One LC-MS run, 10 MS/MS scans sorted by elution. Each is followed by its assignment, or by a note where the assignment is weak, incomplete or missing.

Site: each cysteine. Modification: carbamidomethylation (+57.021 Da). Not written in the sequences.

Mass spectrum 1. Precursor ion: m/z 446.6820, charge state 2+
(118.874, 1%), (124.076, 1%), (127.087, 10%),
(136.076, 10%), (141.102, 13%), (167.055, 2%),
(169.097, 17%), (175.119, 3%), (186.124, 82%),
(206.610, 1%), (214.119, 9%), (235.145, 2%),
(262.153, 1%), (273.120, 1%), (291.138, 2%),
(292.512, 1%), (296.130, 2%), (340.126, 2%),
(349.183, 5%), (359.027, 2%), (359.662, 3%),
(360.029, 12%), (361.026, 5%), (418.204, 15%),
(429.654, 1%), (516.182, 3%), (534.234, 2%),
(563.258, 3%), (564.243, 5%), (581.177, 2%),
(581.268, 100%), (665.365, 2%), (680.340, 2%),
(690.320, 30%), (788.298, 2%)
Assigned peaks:
Imm-Y 136.076
y1 175.119
a2 186.124
b2 214.119
y2 262.153
y5-H3PO4 2+ 291.138
y5 2+ 340.126
y3 349.183
y4-H3PO4 418.204
y4 516.182
y5-H3PO4 581.268
y6-H3PO4 680.340
Interpretation: NVYS[Phospho]SSR
Confidence in the match: 98%
Precursor mass error: +0.8 ppm; From protein: Serine/arginine-rich splicing factor 10 (SRSF10, O75494); Position in protein: 103-109

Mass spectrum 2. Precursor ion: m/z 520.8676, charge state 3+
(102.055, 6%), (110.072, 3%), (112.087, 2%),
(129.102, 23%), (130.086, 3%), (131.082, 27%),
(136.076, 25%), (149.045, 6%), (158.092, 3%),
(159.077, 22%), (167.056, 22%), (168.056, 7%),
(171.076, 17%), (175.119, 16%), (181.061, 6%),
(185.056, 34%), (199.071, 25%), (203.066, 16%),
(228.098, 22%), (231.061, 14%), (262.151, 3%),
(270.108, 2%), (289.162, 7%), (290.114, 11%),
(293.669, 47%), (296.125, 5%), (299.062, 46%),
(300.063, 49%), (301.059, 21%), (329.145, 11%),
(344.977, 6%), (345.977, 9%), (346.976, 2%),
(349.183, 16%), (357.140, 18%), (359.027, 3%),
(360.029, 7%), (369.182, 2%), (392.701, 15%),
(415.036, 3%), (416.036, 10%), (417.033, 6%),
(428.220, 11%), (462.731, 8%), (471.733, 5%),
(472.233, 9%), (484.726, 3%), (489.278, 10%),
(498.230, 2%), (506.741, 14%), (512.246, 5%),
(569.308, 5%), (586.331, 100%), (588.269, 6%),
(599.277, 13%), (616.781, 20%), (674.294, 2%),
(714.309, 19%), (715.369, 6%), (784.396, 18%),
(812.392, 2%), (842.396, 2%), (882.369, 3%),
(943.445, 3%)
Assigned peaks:
Imm-R-NH3 112.087
Imm-Y 136.076
y1-NH3 158.092
y1 175.119
a2 203.066
b2 231.061
y2 262.151
y3 349.183
y9-H3PO4 2+ 506.741
y4 512.246
y10-H3PO4 2+ 588.269
y5 599.277
y11-H3PO4 2+ 616.781
y12-H3PO4 2+ 674.294
y6 714.309
y7 842.396
y8 943.445
Interpretation: DDGYS[Phospho]TKDSYSSR
Confidence in the match: 98%
Precursor mass error: +2.1 ppm

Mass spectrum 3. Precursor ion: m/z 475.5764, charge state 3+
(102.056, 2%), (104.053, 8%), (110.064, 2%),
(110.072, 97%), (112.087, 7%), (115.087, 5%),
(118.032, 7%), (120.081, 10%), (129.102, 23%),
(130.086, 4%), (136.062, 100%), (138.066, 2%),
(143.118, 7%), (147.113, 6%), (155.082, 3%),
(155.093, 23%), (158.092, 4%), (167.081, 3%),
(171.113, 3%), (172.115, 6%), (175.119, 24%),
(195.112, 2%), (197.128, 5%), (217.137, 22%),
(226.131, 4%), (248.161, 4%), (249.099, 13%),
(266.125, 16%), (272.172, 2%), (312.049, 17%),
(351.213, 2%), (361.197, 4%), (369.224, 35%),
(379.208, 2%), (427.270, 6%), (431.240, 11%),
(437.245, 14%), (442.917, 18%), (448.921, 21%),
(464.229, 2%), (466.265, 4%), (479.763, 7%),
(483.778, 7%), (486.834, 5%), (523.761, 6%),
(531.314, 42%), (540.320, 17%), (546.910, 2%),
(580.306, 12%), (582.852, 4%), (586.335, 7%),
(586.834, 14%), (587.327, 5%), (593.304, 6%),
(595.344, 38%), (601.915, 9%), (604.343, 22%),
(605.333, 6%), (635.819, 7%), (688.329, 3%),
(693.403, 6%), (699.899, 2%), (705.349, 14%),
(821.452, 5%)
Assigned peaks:
Imm-H 110.072
Imm-R-NH3 112.087
LG-CO internal 143.118
GP internal 155.082
y1-NH3 158.092
LG internal 171.113
y1 175.119
PP internal 195.112
b2-NH3 249.099
b2 266.125
y2 272.172
a3 351.213
b3-H2O 361.197
y3 369.224
b3 379.208
precursor-H3PO4 3+ 442.917
b9-H3PO4 2+ 479.763
y9 2+ 523.761
y10-H3PO4 2+ 531.314
y10 2+ 580.306
y11-H3PO4 2+ 595.344
y11-NH3 2+ 635.819
Interpretation: HQLGPSLRS[Phospho]PPR
Confidence in the match: 90%
Lower-ranked matches: HQLGPS[Phospho]LRSPPR, 10%
These differ only in where the modification sits.
Precursor mass error: -0.8 ppm; From protein: Lysine-specific demethylase 2B (KDM2B, Q8NHM5); Position in protein: 1010-1021

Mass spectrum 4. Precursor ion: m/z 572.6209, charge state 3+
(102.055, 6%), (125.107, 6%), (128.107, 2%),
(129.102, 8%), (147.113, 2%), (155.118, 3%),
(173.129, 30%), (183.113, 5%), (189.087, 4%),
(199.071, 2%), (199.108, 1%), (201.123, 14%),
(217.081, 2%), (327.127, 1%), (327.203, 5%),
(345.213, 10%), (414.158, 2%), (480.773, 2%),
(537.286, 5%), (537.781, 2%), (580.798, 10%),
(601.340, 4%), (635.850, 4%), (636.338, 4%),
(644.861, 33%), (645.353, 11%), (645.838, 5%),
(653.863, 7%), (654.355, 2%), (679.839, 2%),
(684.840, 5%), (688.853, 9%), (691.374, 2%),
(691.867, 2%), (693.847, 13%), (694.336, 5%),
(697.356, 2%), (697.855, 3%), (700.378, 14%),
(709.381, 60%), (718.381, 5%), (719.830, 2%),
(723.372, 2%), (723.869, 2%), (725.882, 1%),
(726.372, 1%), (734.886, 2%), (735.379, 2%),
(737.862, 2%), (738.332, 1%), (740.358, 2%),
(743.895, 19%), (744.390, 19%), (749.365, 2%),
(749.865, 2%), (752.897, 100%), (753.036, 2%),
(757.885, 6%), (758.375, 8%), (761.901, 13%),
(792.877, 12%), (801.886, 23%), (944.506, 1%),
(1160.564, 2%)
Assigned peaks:
Imm-E 102.055
y1-H2O 129.102
y1 147.113
a2 173.129
b2-H2O 183.113
SE-CO internal 189.087
SE-H2O internal 199.071
PT internal 199.108
b2 201.123
SE internal 217.081
y3-H2O 327.203
y3 345.213
y8-H3PO4 2+ 480.773
y10-H3PO4 2+ 601.340
y11-H3PO4 2+ 644.861
y11-H2O 2+ 684.840
y11 2+ 693.847
y12-H3PO4 2+ 709.381
y12-H2O 2+ 749.365
y12-H2O 2+ M+1 749.865
y13-H3PO4 2+ 752.897
y12 2+ 758.375
y13-H2O 2+ 792.877
y13 2+ 801.886
Interpretation: LSESQLSFRRS[Phospho]PTK
Confidence in the match: 90%
Lower-ranked matches: LSESQLS[Phospho]FRRSPTK, 5%
These differ only in where the modification sits.
Precursor mass error: +0.3 ppm; From protein: RNA-binding protein 14 (RBM14, Q96PK6); Position in protein: 617-630

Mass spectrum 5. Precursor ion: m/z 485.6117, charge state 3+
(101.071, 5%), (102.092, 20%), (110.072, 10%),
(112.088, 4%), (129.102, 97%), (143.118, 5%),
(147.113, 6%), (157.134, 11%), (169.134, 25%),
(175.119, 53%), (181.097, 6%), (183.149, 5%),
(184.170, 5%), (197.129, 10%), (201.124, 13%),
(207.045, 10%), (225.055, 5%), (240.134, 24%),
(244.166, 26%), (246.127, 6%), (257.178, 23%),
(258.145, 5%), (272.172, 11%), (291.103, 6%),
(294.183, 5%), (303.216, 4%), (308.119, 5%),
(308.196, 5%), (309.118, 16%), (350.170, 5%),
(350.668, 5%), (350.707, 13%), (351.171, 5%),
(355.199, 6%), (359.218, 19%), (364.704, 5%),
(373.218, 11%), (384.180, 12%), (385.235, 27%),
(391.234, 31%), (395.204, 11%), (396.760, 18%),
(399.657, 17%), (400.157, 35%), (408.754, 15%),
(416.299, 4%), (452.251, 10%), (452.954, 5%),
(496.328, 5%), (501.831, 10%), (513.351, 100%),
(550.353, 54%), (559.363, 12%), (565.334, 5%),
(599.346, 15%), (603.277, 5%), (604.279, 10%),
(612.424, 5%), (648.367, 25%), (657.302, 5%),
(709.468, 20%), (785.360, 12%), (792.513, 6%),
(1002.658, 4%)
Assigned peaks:
Imm-R-NH3 112.088
PV-CO internal 169.134
y1 175.119
PV internal 197.129
b2-H2O 240.134
y4 2+ 257.178
b2 258.145
PVP internal 294.183
y2 303.216
PPL internal 308.196
b3 355.199
b7-H3PO4 2+ 373.218
y7-H3PO4 2+ 396.760
y3 416.299
b4 452.251
precursor-H3PO4 3+ 452.954
y4-NH3 496.328
y9-H3PO4 2+ 501.831
y4 513.351
y10-H3PO4 2+ 550.353
b5 565.334
y10 2+ 599.346
y5 612.424
b6-H3PO4 648.367
y6 709.468
y7-H3PO4 792.513
y9-H3PO4 1002.658
Interpretation: KEPPLT[Phospho]PVPLKR
Confidence in the match: 99%
Precursor mass error: +5.1 ppm; From protein: DNA polymerase alpha catalytic subunit (POLA1, P09884); Position in protein: 214-225

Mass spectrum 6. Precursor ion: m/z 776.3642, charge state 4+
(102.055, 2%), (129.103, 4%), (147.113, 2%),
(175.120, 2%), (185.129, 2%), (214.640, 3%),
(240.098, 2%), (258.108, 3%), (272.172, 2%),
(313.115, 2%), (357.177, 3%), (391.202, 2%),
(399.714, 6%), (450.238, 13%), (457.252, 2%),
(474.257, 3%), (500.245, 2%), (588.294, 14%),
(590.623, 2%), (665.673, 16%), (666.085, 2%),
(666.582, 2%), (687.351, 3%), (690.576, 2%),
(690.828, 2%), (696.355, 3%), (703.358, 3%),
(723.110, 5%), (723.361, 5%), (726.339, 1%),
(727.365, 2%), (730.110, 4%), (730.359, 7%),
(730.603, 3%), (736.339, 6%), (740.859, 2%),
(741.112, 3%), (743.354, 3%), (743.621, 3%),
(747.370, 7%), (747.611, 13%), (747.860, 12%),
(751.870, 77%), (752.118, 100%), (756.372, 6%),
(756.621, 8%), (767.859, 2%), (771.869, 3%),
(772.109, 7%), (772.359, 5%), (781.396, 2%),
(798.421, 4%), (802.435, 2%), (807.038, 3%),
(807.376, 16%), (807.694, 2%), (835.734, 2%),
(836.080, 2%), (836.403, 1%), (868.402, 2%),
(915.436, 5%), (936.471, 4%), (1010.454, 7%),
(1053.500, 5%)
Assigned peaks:
Imm-E 102.055
y1 175.120
y3 2+ 214.640
y2 272.172
y7-NH3 2+ 391.202
y7 2+ 399.714
y8 2+ 450.238
b4 500.245
y10 2+ 588.294
y15 3+ 590.623
y17 3+ 665.673
y23 4+ 690.576
y23 4+ M+1 690.828
b12-H3PO4 2+ 696.355
b6 726.339
b12-H2O 2+ 736.339
y25 4+ 747.611
y25 4+ M+1 747.860
precursor-H3PO4 4+ 751.870
precursor-H3PO4 4+ M+1 752.118
precursor-NH3 4+ 772.109
precursor-NH3 4+ M+1 772.359
y7-NH3 781.396
y7 798.421
y14 2+ 807.376
y22 3+ 868.402
b16-H3PO4 2+ 915.436
b9-H3PO4 1010.454
b18-H3PO4 2+ 1053.500
Interpretation: DLDRPESQS[Phospho]PKRPPEDFETPSGERPR
Confidence in the match: 70%
Lower-ranked matches: DLDRPES[Phospho]QSPKRPPEDFETPSGERPR, 20%
These differ only in where the modification sits.
From protein: General transcription factor 3C polypeptide 2 (GTF3C2, Q8WUA4); Position in protein: 159-184

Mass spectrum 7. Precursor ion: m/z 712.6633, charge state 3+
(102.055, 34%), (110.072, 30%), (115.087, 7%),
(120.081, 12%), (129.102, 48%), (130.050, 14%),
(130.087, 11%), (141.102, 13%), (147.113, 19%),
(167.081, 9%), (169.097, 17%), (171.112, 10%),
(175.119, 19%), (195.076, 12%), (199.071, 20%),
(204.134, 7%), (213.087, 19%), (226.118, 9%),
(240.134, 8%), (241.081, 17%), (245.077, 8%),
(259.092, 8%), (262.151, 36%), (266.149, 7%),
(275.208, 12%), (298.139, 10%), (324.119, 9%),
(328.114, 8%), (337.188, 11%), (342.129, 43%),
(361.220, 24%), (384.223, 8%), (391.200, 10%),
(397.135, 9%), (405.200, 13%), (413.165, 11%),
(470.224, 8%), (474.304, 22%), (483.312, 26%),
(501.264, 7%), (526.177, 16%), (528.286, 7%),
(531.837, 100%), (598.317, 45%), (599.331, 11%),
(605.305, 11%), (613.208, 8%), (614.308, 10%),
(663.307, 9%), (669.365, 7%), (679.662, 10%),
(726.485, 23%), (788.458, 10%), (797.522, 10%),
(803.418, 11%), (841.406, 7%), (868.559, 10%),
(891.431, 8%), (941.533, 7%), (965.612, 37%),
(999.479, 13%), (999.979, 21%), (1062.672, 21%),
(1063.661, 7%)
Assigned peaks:
a1 102.055
y1-H2O 129.102
y1-NH3 130.087
y1 147.113
b2-H2O 199.071
PAA internal 240.134
PPA internal 266.149
y2 275.208
b3-H2O 328.114
PPAA internal 337.188
y9 2+ 483.312
y10 2+ 531.837
y6 726.485
y7 797.522
y15-H3PO4 2+ 803.418
y8 868.559
y9 965.612
y10 1062.672
Interpretation: ESESES[Phospho]DETPPAAPQLIKK
Confidence in the match: 30%
Lower-ranked matches: ESESESDET[Phospho]PPAAPQLIKK, 25%; ES[Phospho]ESESDETPPAAPQLIKK, 20%; ESES[Phospho]ESDETPPAAPQLIKK, 15%
These differ only in where the modification sits.
From protein: H/ACA ribonucleoprotein complex subunit DKC1 (DKC1, O60832); Position in protein: 450-468

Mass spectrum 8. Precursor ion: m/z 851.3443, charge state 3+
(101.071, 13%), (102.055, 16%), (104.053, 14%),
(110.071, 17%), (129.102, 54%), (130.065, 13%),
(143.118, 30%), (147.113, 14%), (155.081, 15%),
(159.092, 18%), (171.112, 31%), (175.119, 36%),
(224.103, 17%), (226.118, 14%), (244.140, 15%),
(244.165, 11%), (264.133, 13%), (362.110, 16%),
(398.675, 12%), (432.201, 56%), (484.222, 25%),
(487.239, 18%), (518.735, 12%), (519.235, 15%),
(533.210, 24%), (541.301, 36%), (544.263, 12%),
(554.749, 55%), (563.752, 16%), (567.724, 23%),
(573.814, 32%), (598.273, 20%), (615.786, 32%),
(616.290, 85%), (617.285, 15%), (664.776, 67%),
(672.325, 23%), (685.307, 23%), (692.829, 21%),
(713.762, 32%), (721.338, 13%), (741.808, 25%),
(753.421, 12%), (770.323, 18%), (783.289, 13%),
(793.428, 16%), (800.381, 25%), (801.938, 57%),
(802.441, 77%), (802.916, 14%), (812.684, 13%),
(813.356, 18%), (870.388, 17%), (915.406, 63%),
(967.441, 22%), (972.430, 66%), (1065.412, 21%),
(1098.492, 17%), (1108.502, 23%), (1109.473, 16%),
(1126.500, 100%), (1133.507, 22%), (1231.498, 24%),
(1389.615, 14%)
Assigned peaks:
Imm-Q 101.071
GP internal 155.081
Imm-W 159.092
y1 175.119
b2 244.140
PPS[Phospho] internal 362.110
y3 432.201
y9-H3PO4 2+ 484.222
b4 487.239
y4 519.235
y9 2+ 533.210
b5 544.263
b11-H2O 2+ 554.749
b11 2+ 563.752
y10-H3PO4 2+ 567.724
y5-H2O 598.273
y5 616.290
y12-H3PO4 2+ 664.776
b6 672.325
y6-H3PO4 685.307
y12 2+ 713.762
y14-H3PO4 2+ 741.808
y15-H3PO4 2+ 770.323
y6 783.289
b7 800.381
y7-H3PO4 813.356
y8-H3PO4 870.388
b8 915.406
y9-H3PO4 967.441
b9 972.430
y9 1065.412
b11-H2O 1108.502
b11-NH3 1109.473
b11 1126.500
y11-H3PO4 1231.498
b14-H3PO4 1389.615
Interpretation: SRGWGQQDGPGPPS[Phospho]PGQS[Phospho]PSPCR
Confidence in the match: 98%
Precursor mass error: +0.4 ppm; From protein: Capping protein, Arp2/3 and myosin-I linker protein 2 (CARMIL2, Q6F5E8); Position in protein: 1302-1324

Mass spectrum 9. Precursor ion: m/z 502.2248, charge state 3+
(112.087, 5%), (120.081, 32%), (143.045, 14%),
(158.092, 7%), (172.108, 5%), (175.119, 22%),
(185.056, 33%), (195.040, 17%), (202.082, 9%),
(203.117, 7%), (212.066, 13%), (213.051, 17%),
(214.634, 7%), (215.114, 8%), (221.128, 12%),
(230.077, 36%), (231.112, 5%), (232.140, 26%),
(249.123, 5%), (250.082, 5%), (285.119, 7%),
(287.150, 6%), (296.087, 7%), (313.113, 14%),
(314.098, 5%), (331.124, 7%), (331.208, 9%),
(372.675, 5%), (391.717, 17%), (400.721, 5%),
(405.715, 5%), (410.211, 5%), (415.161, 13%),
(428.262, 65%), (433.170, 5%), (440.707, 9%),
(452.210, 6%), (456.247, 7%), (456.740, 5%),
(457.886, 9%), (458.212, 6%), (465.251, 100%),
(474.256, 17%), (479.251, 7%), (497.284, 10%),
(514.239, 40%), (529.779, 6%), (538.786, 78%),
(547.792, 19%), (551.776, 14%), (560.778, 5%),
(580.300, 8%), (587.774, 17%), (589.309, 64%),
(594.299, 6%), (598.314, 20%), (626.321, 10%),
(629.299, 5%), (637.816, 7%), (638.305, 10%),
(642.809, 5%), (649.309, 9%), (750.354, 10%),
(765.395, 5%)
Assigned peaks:
Imm-R-NH3 112.087
Imm-F 120.081
y1-NH3 158.092
y1 175.119
a2 202.082
b2-H2O 212.066
b2-NH3 213.051
y4 2+ 214.634
y2-NH3 215.114
TF-CO internal 221.128
b2 230.077
TF-H2O internal 231.112
y2 232.140
TF internal 249.123
b3-H2O 313.113
b3-NH3 314.098
b3 331.124
y3 331.208
y7-H3PO4 2+ 391.717
y4 428.262
y7 2+ 440.707
y8-H3PO4 2+ 465.251
y5-H3PO4 497.284
y8 2+ 514.239
y9-H3PO4 2+ 538.786
y9 2+ 587.774
y10-H3PO4 2+ 589.309
y6-H3PO4 626.321
y10-H2O 2+ 629.299
y10 2+ 638.305
Interpretation: DNTFFRES[Phospho]PVGR
Confidence in the match: 99%
Precursor mass error: +1.2 ppm; From protein: Periphilin-1 (PPHLN1, Q8NEY8); Position in protein: 126-137

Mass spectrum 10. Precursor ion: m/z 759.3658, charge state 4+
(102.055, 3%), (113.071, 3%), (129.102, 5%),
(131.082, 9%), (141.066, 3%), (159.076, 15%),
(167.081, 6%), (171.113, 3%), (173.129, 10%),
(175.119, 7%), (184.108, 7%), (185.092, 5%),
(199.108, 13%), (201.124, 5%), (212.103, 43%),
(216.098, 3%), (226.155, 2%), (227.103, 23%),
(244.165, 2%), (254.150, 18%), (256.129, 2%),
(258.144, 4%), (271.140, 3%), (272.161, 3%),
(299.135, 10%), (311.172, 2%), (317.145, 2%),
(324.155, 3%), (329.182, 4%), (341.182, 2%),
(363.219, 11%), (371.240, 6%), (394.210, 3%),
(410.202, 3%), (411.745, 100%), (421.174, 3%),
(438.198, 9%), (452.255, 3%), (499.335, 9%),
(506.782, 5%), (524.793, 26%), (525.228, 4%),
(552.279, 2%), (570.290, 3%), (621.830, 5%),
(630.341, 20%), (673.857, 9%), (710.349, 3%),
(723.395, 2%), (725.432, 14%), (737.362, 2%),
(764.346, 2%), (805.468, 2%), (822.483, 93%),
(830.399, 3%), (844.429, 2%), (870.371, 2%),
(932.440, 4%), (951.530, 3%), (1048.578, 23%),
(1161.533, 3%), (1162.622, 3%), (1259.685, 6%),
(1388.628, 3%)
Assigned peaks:
Imm-E 102.055
a2 131.082
b2-H2O 141.066
b2 159.076
SP-H2O internal 167.081
LG internal 171.113
SL-CO internal 173.129
y1 175.119
PN-CO internal 184.108
SP internal 185.092
PE-CO internal 199.108
SL internal 201.124
PN internal 212.103
GTG internal 216.098
KP internal 226.155
PE internal 227.103
a3 244.165
b3-H2O 254.150
EK internal 258.144
b3 272.161
SPN internal 299.135
b4-H2O 311.172
GTGT internal 317.145
PEP internal 324.155
b4 329.182
y6 2+ 363.219
y3 371.240
y7 2+ 411.745
PNPE internal 438.198
y4 499.335
y9 2+ 524.793
b7-H2O 570.290
y11-NH3 2+ 621.830
y11 2+ 630.341
y12 2+ 673.857
y13 2+ 723.395
y6 725.432
y7 822.483
y8 951.530
y9 1048.578
y10 1162.622
y11 1259.685
Interpretation: ASLGTGTAS[Phospho]PRTS[Phospho]LEVSPNPEPPEKPVR
Confidence in the match: 35%
Lower-ranked matches: ASLGTGT[Phospho]AS[Phospho]PRTSLEVSPNPEPPEKPVR, 15%; ASLGTGTAS[Phospho]PRT[Phospho]SLEVSPNPEPPEKPVR, 15%; ASLGT[Phospho]GTAS[Phospho]PRTSLEVSPNPEPPEKPVR, 10%
These differ only in where the modification sits.

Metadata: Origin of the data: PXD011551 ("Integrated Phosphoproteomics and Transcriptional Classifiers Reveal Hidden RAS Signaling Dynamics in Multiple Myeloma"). The biological material was derived from Homo sapiens. The sample: health: multiple myeloma; strain: MM.1S; extract: phosphopeptide enrichment (Fe3+-IMAC). Protease for the digest: trypsin. Note that the data were acquired on Q Exactive Plus with HCD fragmentation.